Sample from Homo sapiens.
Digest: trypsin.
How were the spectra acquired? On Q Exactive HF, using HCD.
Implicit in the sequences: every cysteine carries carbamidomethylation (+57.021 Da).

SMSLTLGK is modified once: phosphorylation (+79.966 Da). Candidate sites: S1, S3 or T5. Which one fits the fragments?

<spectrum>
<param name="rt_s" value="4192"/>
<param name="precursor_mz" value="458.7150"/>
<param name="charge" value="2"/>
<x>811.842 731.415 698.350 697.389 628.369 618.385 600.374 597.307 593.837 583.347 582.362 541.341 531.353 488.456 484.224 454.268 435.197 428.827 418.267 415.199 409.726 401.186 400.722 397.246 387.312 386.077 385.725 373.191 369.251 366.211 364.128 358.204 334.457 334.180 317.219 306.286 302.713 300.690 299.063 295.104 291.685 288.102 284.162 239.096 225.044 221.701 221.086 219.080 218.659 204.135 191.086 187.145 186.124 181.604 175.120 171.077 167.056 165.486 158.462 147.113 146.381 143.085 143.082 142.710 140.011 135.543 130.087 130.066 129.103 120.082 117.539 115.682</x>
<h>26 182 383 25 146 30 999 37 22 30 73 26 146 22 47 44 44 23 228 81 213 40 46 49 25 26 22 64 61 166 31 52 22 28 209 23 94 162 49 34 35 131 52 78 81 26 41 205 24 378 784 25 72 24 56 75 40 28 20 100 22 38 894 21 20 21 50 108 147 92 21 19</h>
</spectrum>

The assignment to S3 agrees with b2 at 219.080, y7^2+ at 415.199 and y6 at 698.350, while the assignment to S1 does not. There is a fit between b3 at 386.077, y4 at 418.267 and y5 at 531.353 and S3, and none between b3 at 386.077, y4 at 418.267 and y5 at 531.353 and T5. S3 bears the modification, and the peptide is SMS[+79.9663]LTLGK.

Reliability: 99%
Marked peaks:
y1-H2O	129.103
y1-NH3	130.087
y1	147.113
y2-H2O	186.124
a2	191.086
y2	204.135
b2	219.080
b3-H3PO4	288.102
y6-H3PO4^2+	300.690
y3	317.219
y7-H3PO4^2+	366.211
b3	386.077
b4-H3PO4	401.186
p-H3PO4^2+	409.726
y7^2+	415.199
y4	418.267
y5	531.353
y6-H3PO4	600.374
y6	698.350
y7-H3PO4	731.415